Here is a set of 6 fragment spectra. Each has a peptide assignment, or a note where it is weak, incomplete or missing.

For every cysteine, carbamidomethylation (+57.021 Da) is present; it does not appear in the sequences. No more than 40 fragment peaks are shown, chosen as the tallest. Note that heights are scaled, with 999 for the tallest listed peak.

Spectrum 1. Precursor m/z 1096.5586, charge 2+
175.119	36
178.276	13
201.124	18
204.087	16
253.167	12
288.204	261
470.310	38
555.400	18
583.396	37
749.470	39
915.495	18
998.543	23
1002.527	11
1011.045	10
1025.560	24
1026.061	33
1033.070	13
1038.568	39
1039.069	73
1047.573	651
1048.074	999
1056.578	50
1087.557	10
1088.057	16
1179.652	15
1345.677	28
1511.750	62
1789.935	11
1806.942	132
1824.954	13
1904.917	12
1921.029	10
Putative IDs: unassigned
Measured neutral mass: 2191.103 Da

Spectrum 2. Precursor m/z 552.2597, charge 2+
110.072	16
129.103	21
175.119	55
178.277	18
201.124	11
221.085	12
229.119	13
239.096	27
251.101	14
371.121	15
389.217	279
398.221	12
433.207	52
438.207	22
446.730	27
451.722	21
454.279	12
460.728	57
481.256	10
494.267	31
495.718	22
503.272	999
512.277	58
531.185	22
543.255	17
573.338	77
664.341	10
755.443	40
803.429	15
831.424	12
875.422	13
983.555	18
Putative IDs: unassigned
Measured neutral mass: 1102.505 Da

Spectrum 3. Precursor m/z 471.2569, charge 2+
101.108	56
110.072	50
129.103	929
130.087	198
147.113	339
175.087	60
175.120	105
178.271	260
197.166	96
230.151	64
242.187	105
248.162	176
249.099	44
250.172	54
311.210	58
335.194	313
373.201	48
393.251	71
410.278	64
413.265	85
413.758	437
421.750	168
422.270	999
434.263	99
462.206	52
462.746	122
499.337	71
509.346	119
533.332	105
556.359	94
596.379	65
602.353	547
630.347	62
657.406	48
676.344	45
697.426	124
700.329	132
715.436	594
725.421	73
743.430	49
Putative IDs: no peptide assigned
Measured neutral mass: 940.499 Da

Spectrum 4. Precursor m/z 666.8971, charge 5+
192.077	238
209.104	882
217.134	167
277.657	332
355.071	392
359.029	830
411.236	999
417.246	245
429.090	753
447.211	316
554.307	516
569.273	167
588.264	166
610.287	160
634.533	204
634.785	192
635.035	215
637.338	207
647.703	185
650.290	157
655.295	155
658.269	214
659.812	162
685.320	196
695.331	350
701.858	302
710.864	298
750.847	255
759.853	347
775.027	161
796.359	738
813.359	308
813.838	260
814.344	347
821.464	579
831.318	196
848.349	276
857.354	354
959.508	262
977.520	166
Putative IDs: no confident match
Measured neutral mass: 3329.449 Da

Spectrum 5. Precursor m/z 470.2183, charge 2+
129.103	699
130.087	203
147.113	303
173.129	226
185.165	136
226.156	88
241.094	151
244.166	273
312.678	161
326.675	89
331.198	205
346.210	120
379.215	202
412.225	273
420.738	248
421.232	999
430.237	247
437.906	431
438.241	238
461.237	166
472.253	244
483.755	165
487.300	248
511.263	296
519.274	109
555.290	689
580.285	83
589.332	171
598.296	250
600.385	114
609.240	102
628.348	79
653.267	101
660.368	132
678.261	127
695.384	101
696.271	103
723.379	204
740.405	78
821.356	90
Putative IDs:
- RGS[+79.9663]IDSPK, firm
Calculated mass: 938.4223 Da
Explained intensity: 41%
Bond coverage: 3 of 7
Measured neutral mass: 938.422 Da
Annotated peaks: y1-H2O = 129.10, y1-NH3 = 130.09, y1 = 147.11, y2-H2O = 226.16, y2 = 244.17, y3 = 331.20, precursor-H3PO4++ = 421.23, b5-H3PO4 = 511.26, b6-H3PO4 = 598.30, b5 = 609.24, b6-H2O = 678.26, b6 = 696.27

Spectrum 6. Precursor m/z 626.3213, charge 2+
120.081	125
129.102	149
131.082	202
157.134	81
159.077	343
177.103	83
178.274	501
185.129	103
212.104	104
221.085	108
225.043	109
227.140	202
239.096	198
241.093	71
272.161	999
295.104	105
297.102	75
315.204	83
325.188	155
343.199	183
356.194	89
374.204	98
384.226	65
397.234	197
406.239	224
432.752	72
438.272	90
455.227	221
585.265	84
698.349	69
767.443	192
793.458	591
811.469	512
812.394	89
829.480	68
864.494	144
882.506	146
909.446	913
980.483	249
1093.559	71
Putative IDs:
- SALAPNLLTS[+79.9663]GK, fair
- SALAPNLLT[+79.9663]SGK, speculative
Measured neutral mass: 1250.628 Da
Annotated peaks (best match): y1-H2O = 129.10, a2 = 131.08, AL-CO internal = 157.13, b2 = 159.08, AL internal = 185.13, PN internal = 212.10, b3 = 272.16, a4 = 315.20, b4-H2O = 325.19, b4 = 343.20, y4-H3PO4 = 374.20, y8-H3PO4++ = 406.24, PNLL internal = 438.27, y8++ = 455.23, y5 = 585.27, y6 = 698.35, y8-H3PO4 = 811.47, y7 = 812.39, y9-H3PO4 = 882.51, y8 = 909.45, y9 = 980.48, y10 = 1093.56

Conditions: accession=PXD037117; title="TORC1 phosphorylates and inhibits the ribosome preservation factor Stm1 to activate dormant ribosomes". Species in the dataset: Saccharomyces cerevisiae and Homo sapiens. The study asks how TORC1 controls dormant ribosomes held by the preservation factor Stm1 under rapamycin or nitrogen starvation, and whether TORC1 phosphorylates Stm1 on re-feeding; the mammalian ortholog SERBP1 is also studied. Data were collected on Orbitrap Fusion Lumos.